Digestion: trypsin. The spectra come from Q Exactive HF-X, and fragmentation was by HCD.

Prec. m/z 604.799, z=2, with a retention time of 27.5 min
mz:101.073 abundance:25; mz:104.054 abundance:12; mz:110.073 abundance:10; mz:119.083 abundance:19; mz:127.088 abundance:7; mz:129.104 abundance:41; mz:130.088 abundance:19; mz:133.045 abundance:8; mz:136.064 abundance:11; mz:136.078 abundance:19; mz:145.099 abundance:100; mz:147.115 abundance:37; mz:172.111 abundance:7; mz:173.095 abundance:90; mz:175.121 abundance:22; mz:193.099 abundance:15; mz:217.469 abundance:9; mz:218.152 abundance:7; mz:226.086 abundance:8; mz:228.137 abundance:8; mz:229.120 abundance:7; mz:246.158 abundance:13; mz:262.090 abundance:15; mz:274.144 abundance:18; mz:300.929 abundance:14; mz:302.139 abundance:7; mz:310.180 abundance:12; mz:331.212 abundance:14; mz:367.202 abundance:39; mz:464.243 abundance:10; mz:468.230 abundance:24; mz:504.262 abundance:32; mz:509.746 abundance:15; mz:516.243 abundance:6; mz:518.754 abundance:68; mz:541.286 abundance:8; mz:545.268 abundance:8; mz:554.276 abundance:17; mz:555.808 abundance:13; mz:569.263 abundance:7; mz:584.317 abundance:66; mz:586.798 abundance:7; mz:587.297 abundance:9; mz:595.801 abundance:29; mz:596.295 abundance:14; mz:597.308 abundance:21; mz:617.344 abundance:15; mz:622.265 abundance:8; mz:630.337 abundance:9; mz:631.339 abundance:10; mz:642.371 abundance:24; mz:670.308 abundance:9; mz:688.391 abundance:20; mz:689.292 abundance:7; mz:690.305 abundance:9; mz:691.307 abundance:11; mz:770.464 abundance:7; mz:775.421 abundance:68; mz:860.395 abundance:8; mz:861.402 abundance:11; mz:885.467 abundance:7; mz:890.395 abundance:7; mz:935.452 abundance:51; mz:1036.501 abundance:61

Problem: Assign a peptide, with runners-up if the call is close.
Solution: TATC[Carbamidomethyl]SALHGYK (0.99)

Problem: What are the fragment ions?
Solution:
147.115: y1
310.180: y2
367.202: y3
504.262: y4
617.344: y5
688.391: y6
775.421: y7
935.452: y8
468.230: y8++
1036.501: y9
518.754: y9++
554.276: y10++
173.095: b2
274.144: b3
129.104: y1-H2O
130.088: y1-NH3
509.746: y9-H2O++
545.268: y10-H2O++
145.099: a2
595.801: parent-H2O++
262.090: TC[Carbamidomethyl] internal
110.073: immonium H
133.045: immonium C(cam)
136.078: immonium Y

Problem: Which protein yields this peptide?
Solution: ASCH domain-containing protein (CKN69_06835, A0A4R9CJ67, Carnobacterium divergens), residues 49 to 59 (shared; other genes: 1).

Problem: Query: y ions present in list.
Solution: y1, y2, y3, y4, y5, y6, y7, y8, y9 and y10.

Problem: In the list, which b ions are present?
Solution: b2 and b3.